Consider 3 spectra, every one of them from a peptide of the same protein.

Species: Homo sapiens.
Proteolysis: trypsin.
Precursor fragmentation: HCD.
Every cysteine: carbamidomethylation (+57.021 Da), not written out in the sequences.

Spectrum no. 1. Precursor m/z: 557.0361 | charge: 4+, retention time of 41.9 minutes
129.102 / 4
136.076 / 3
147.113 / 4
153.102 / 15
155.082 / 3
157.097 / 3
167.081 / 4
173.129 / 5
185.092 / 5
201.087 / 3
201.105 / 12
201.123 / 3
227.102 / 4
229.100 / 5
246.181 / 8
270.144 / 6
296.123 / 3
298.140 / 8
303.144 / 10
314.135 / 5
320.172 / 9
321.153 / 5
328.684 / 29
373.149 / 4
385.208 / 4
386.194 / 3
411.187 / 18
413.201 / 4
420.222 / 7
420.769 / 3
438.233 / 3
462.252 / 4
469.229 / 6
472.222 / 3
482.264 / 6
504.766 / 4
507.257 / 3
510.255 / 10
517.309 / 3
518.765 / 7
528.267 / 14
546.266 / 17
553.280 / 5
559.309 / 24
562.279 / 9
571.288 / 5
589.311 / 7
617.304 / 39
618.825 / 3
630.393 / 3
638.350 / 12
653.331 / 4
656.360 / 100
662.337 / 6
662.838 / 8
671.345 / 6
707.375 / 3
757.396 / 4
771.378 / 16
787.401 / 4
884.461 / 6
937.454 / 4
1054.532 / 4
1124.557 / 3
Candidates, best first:
* YRPEAPGPSVSLSPMPPSEVK (high)
Annotated peaks: [(147.113, "y1"), (246.181, "y2"), (462.252, "y4"), (559.309, "y5"), (656.360, "y6"), (328.684, "y6++"), (787.401, "y7"), (884.461, "y8"), (320.172, "b2"), (546.266, "b4"), (617.304, "b5"), (771.378, "b7"), (386.194, "b7++"), (1054.532, "b10"), (571.288, "b11++"), (671.345, "b13++"), (129.102, "y1-H2O"), (638.350, "y6-H2O"), (303.144, "b2-NH3"), (937.454, "b9-H2O"), (469.229, "b9-H2O++"), (518.765, "b10-H2O++"), (562.279, "b11-H2O++"), (618.825, "b12-H2O++"), (662.337, "b13-H2O++"), (589.311, "a5"), (155.082, "int. PG"), (157.097, "int. PS-CO"), (167.081, "int. PS-H2O"), (173.129, "int. SL-CO"), (185.092, "int. PS"), (201.087, "int. EA"), (201.105, "int. PM-CO"), (201.123, "int. SL"), (227.102, "int. PE"), (229.100, "int. PM"), (296.123, "int. PSE-H2O"), (298.140, "int. PEA"), (314.135, "int. PSE"), (385.208, "int. SLSP"), (411.187, "int. PPSE"), (413.201, "int. PSEV"), (438.233, "int. PGPSV"), (510.255, "int. PPSEV"), (136.076, "Y immonium"), (662.838, "b13-H2O++ 13C")]

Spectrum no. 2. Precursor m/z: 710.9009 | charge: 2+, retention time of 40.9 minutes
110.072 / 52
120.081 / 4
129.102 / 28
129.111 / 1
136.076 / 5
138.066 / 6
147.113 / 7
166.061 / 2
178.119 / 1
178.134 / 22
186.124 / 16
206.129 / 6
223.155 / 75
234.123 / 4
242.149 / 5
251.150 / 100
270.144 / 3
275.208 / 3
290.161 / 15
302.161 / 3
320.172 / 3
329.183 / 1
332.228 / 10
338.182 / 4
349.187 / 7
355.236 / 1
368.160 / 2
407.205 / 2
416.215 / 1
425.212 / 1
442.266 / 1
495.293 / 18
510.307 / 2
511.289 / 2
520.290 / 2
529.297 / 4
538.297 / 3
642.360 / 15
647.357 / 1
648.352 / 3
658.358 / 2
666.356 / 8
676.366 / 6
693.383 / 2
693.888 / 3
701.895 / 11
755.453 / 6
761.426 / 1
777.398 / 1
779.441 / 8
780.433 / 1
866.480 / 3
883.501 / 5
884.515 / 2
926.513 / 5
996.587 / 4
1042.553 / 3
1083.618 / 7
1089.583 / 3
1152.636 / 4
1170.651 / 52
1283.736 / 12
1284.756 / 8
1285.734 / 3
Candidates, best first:
* HLSSLQLFYGKK (high)
Annotated peaks: [(147.113, "y1"), (275.208, "y2"), (332.228, "y3"), (495.293, "y4"), (642.360, "y5"), (883.501, "y7"), (996.587, "y8"), (1083.618, "y9"), (1170.651, "y10"), (1283.736, "y11"), (251.150, "b2"), (338.182, "b3"), (425.212, "b4"), (538.297, "b5"), (666.356, "b6"), (779.441, "b7"), (926.513, "b8"), (129.102, "y1-H2O"), (866.480, "y7-NH3"), (1152.636, "y10-H2O"), (320.172, "b3-H2O"), (407.205, "b4-H2O"), (520.290, "b5-H2O"), (648.352, "b6-H2O"), (761.426, "b7-H2O"), (223.155, "a2"), (510.307, "a5"), (701.895, "p-H2O++"), (186.124, "int. GK"), (242.149, "int. LQ"), (329.183, "int. SLQ"), (349.187, "int. YGK"), (355.236, "int. LQL"), (368.160, "int. FYG"), (416.215, "int. SSLQ"), (442.266, "int. SLQL"), (110.072, "H immonium"), (120.081, "F immonium"), (136.076, "Y immonium")]

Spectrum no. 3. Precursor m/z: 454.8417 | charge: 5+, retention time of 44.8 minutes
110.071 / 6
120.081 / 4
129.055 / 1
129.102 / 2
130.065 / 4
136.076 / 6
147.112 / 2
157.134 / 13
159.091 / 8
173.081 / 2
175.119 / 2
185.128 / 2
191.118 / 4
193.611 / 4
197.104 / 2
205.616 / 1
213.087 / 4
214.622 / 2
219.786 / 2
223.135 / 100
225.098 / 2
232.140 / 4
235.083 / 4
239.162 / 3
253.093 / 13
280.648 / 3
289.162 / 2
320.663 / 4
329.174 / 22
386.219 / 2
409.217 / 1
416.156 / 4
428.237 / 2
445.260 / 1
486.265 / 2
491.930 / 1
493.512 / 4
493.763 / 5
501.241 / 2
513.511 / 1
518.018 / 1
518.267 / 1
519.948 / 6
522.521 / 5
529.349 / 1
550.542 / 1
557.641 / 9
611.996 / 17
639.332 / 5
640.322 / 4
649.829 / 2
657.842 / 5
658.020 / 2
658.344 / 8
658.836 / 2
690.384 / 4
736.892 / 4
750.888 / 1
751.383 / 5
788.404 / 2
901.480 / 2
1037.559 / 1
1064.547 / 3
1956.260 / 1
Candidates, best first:
* ALDHYLTLRSSGWIPDGRGR (high)
Annotated peaks: [(175.119, "y1"), (232.140, "y2"), (445.260, "y4"), (223.135, "y4++"), (280.648, "y5++"), (329.174, "y6++"), (219.786, "y6+++"), (486.265, "y13+++"), (519.948, "y14+++"), (557.641, "y15+++"), (611.996, "y16+++"), (185.128, "b2"), (657.842, "b12++"), (750.888, "b13++"), (428.237, "y4-NH3"), (214.622, "y4-NH3++"), (639.332, "y6-H2O"), (640.322, "y6-NH3"), (320.663, "y6-NH3++"), (157.134, "a2"), (213.087, "int. PD"), (225.098, "int. DH-CO"), (253.093, "int. DH"), (416.156, "int. DHY"), (110.071, "H immonium"), (136.076, "Y immonium"), (159.091, "W immonium"), (658.344, "b12++ 13C")]

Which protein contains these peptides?
Sodium channel modifier 1 (SCNM1, Q9BWG6).

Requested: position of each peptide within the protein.
HLSSLQLFYGKK (68-79), YRPEAPGPSVSLSPMPPSEVK (132-152), ALDHYLTLRSSGWIPDGRGR (189-208).

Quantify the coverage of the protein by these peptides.
23%, that is 53 of 230 residues.